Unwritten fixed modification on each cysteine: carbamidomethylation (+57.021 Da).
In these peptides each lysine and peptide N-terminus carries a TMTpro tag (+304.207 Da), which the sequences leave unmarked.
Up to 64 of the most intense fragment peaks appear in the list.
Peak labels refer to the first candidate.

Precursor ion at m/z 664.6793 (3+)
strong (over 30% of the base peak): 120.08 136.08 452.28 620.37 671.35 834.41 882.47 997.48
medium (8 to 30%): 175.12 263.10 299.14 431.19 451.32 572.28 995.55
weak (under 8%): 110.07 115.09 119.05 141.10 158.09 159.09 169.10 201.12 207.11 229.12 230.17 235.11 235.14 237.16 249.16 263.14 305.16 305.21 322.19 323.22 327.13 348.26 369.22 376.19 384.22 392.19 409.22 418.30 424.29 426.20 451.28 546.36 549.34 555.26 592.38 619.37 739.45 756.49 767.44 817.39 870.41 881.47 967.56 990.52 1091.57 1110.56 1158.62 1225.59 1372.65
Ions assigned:
175.12  y(1)
322.19  y(2)
409.22  y(3)
572.28  y(4)
671.35  y(5)
834.41  y(6)
997.48  y(7)
1110.56  y(8)
1225.59  y(9)
1372.65  y(10)
452.28  b(1)
549.34  b(2)
620.37  b(3)
767.44  b(4)
882.47  b(5)
995.55  b(6)
1158.62  b(7)
158.09  y(1)-17
305.16  y(2)-17
392.19  y(3)-17
555.26  y(4)-17
817.39  y(6)-17
424.29  a(1)
592.38  a(3)
739.45  a(4)
967.56  a(6)
141.10  internal PA-28
169.10  internal PA
201.12  internal DI-28
207.11  internal SF-28
229.12  internal DI
235.11  internal SF
235.14  internal YV-28
263.10  internal FD
263.14  internal YV
299.14  internal YY-28
327.13  internal YY
376.19  internal FDI
426.20  internal YYV
431.19  internal PAFD
120.08  imm F
136.08  imm Y
305.21  tag ion
Candidate: FPAFDIYYVYSFR [secure]
Precursor mass error: +0.3 ppm
Share of listed intensity explained: 91%
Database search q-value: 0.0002
Protein: Plexin-A1 (Plxna1, A0A8I6AGW9)
Precursor neutral mass: 1991.016 Da
Order not shown by the fragments: none

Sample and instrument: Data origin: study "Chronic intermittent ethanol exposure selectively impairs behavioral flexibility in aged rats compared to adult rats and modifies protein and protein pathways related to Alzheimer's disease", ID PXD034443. Organism(s): Rattus norvegicus. The sample: material: hippocampus; time: young adult (8 weeks old at start); tmt mix: ethanol gavage and water gavage rats; fraction: 21. The sample was digested using trypsin. Measurements were performed with Q Exactive HF as the instrument.